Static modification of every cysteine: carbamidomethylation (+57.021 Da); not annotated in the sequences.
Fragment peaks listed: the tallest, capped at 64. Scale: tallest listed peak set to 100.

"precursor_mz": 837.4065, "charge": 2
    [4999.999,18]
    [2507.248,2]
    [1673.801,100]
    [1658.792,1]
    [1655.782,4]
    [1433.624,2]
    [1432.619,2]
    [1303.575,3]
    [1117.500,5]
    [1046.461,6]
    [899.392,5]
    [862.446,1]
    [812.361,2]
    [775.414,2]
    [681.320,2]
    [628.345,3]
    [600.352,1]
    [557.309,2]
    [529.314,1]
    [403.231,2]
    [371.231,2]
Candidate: KLEWAFSMYDIDR - almost certain
Calculated monoisotopic mass: 1672.7919 Da; Precursor mass error: +3.9 ppm; Intensity explained: 85%; Cleavages seen: 8 of 12; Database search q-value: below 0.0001; Measured neutral mass: 1672.798 Da
Ion assignments: y3 +IDR at 403.231, y5 +YD at 681.320, y6 +M at 812.361, y7 +S at 899.392, y8 +F at 1046.461, y9 +A at 1117.500, y10 +W at 1303.575, y11 +E at 1432.619, b3 +KLE at 371.231, b4 +W at 557.309, b5 +A at 628.345, b6 +F at 775.414, b7 +S at 862.446, a4 at 529.314, a5 at 600.352, precursor at 1673.801, y11 isotope at 1433.624

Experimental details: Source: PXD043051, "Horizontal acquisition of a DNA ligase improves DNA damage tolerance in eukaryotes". Taxonomy: Adineta vaga. Experimental condition: material: whole animal soluble protein extract. Proteolysis was carried out with trypsin. Spectrometer: timsTOF Pro.